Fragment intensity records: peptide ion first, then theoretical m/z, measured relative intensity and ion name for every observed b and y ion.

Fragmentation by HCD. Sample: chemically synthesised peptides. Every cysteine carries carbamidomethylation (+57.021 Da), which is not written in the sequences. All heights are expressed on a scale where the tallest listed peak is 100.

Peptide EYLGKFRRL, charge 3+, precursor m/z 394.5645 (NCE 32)
132.1019 1 y1
222.6557 1 y3^2+
288.2030 1 y2
293.1132 1 b2
296.1899 2 y4^2+
360.2374 3 y5^2+
388.7481 100 y6^2+
444.3041 1 y3
445.2902 56 y7^2+
525.7958 1 b8^2+
526.8218 9 y8^2+
591.3726 1 y4
776.4890 1 y6

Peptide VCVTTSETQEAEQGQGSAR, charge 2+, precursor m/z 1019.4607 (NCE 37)
175.1190 16 y1
246.1561 8 y2
260.1064 100 b2
333.1881 6 y3
359.1747 17 b3
390.2096 22 y4
460.2224 7 b4
518.2681 7 y5
575.2896 33 y6
648.3021 1 b6
703.3482 35 y7
777.3447 1 b7
832.3907 26 y8
903.4279 46 y9
1032.4705 32 y10
1160.5291 25 y11
1261.5768 46 y12
1390.6194 20 y13
1477.6514 33 y14
1578.6990 21 y15
1679.7467 20 y16
1778.8152 6 y17

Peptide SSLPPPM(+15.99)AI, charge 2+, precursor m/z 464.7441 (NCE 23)
132.1019 57 y1
175.0713 12 b2
203.1390 25 y2
288.1554 9 b3
447.2272 12 y4
544.2800 40 y5
641.3327 100 y6
726.3491 11 b7
754.4167 8 y7

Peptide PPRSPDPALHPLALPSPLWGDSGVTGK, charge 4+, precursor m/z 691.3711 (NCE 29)
147.1128 2 y1
204.1343 5 y2
305.1819 15 y3
325.6665 5 b6^2+
351.2139 1 b3
404.2504 2 y4
426.9033 1 b12^3+
450.5823 6 b13^3+
453.7194 22 y9^2+
461.2718 5 y5
466.2534 1 b9^2+
488.2770 8 b14^3+
520.6279 2 b15^3+
534.7829 12 b10^2+
548.3038 16 y6
549.6386 10 b16^3+
558.7878 39 y11^2+
581.9896 6 b17^3+
583.3093 2 b11^2+
619.6842 2 b18^3+
639.8513 5 b12^2+
650.3256 19 b6
650.8303 5 y13^2+
663.3308 16 y7
675.3699 20 b13^2+
681.7107 6 b19^3+
700.7178 2 b20^3+
720.3522 100 y8
731.9119 81 b14^2+
743.3952 11 y22^3+
780.4383 2 b15^2+
818.4155 1 b8
823.9543 93 b16^2+
872.4807 2 b17^2+
906.4316 82 y9
929.0227 82 b18^2+
931.4996 4 b9
1019.5156 11 y10
1022.0624 1 b19^2+
1068.5585 5 b10
1116.5684 7 y11
1203.6005 2 y12
1300.6532 1 y13
1462.8165 1 b14

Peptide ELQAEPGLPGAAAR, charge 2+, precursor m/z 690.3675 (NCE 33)
175.1190 4 y1
243.1339 3 b2
246.1561 1 y2
317.1932 1 y3
328.1979 1 y7^2+
371.1925 10 b3
388.2303 1 y4
405.2350 3 y9^2+
442.2296 6 b4
445.2518 1 y5
542.3045 24 y6
571.2722 3 b5
655.3886 1 y7
712.4100 4 y8
725.3464 1 b7
809.4628 100 y9
838.4305 1 b8
938.5054 10 y10
1009.5425 12 y11
1137.6011 2 y12

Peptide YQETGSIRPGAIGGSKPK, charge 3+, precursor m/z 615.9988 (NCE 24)
147.1128 4 y1
244.1656 4 y2
292.1292 36 b2
421.1718 10 b3
456.2691 2 y10^2+
468.2327 2 b8^2+
522.2195 3 b4
534.3196 2 y11^2+
590.8617 4 y12^2+
634.3777 3 y13^2+
637.3304 2 b12^2+
662.8884 18 y14^2+
713.4122 35 y15^2+
777.9335 100 y16^2+
779.3570 1 b7
841.9628 4 y17^2+
1032.5109 1 b9

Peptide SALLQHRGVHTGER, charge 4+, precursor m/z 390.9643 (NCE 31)
159.0764 28 b2
175.1190 20 y1
272.1605 5 b3
300.1484 12 y5^2+
304.1616 2 y2
349.6826 1 y6^2+
350.1847 14 y9^3+
361.1830 16 y3
392.8709 12 y10^3+
430.5656 67 y11^3+
456.2439 9 y8^2+
462.2307 32 y4
468.2603 49 y12^3+
491.9393 15 y13^3+
524.7734 76 y9^2+
550.3096 1 b10^2+
588.8027 100 y10^2+
599.2896 14 y5
645.3447 61 y11^2+
755.3795 8 y7

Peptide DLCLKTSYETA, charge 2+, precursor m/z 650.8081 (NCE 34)
191.1026 100 y2
229.1183 25 b2
320.1452 2 y3
389.1489 62 b3
502.2330 12 b4
630.3279 2 b5
731.3756 11 b6
799.3832 11 y7
818.4077 10 b7
912.4673 6 y8
981.4710 6 b8
1072.4979 5 y9
1110.5135 7 b9

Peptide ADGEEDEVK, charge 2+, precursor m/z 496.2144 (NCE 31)
147.1128 26 y1
187.0713 52 b2
244.0928 8 b3
246.1812 20 y2
490.2508 14 y4
619.2933 80 y5
748.3359 7 y6
805.3574 100 y7
920.3843 30 y8